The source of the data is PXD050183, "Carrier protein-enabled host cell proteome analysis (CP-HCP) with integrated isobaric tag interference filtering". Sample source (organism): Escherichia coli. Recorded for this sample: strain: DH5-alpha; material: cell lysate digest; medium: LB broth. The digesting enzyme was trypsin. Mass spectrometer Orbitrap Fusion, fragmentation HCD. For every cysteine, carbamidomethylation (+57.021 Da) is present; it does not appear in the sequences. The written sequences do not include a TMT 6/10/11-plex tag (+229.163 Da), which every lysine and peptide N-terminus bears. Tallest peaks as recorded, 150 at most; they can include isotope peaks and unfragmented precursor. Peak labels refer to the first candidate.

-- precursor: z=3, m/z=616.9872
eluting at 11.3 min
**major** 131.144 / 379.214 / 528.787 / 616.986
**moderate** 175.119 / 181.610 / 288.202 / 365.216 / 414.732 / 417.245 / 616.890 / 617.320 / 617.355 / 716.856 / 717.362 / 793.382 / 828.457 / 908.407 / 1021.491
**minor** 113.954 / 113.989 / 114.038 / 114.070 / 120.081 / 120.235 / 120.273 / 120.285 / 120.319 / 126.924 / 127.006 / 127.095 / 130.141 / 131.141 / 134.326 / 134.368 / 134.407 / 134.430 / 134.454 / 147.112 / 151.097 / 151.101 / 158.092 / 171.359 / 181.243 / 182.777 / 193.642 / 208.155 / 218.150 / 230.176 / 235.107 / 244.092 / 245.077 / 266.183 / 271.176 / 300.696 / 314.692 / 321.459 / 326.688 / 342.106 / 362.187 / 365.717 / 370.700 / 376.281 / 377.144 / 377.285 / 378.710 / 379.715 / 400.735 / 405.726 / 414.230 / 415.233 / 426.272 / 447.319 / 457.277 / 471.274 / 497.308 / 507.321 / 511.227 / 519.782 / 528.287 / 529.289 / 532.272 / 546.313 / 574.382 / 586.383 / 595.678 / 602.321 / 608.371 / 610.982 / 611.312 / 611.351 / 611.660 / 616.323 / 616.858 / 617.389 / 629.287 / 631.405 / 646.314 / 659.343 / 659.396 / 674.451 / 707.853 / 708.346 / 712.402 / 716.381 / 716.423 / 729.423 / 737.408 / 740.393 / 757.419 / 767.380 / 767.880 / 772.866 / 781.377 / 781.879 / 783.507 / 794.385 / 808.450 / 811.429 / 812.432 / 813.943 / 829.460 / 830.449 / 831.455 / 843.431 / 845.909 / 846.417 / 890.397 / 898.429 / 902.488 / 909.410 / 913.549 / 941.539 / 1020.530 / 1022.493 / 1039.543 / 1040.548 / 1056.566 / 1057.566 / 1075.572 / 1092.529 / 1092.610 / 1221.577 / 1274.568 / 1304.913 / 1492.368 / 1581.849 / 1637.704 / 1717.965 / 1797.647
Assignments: 175.119 (y1 +R), 288.202 (y2 +L), 417.245 (y3 +E), 532.272 (y4 +D), 646.314 (y5 +N), 793.382 (y6 +F), 908.407 (y7 +D), 1021.491 (y8 +I), 1092.529 (y9 +A), 1221.577 (y10 +E), 193.642 (b1(2+) +R), 314.692 (b4(2+) +GAN), 757.419 (b5 +E), 379.214 (b5(2+)), 828.457 (b6 +A), 414.732 (b6(2+)), 941.539 (b7 +I), 471.274 (b7(2+)), 1056.566 (b8 +D), 528.787 (b8(2+)), 602.321 (b9(2+) +F), 659.343 (b10(2+) +N), 716.856 (b11(2+) +D), 781.377 (b12(2+) +E), 158.092 (y1-NH3), 271.176 (y2-NH3), 629.287 (y5-NH3), 890.397 (y7-H2O), 426.272 (b2-NH3), 497.308 (b3-NH3), 611.351 (b4-NH3), 740.393 (b5-NH3), 370.700 (b5-NH3(2+)), 811.429 (b6-NH3), 405.726 (b6-H2O(2+)), 1039.543 (b8-NH3), 519.782 (b8-H2O(2+)), 707.853 (b11-H2O(2+)), 772.866 (b12-NH3(2+)), 729.423 (a5), 913.549 (a7), 610.982 (precursor-H2O(3+)), 611.312 (precursor-NH3(3+)), 616.986 (precursor(3+)), 244.092 (internal NE), 245.077 (internal DE), 377.144 (internal DFN), 120.081 (F immonium), 130.141 (tag reporter), 131.141 (tag reporter), 131.144 (tag reporter), 379.715 (b5(2+)+i), 415.233 (b6(2+)+i), 529.289 (b8(2+)+i), 617.320 (precursor(3+)+i), 717.362 (b11(2+)+i), 781.879 (b12(2+)+i), 794.385 (y6+i), 812.432 (b6-NH3+i), 829.460 (b6+i), 909.410 (y7+i), 1022.493 (y8+i), 1040.548 (b8-NH3+i), 1057.566 (b8+i)
Rank 1: RGANEAIDFNDELR
Certainty: high
Modified residues: only the fixed ones | Chemical formula: C75[13C]4H126N23[15N]O27 | Monoisotopic mass: 1847.9329 Da | Error: +3.7 ppm | Bonds covered: 11 of 13 | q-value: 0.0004 | Species: Escherichia coli | Precursor neutral mass: 1847.940 Da | Peptide ends: one end was not made by the enzyme | Residues whose order the peaks leave open: G2-N4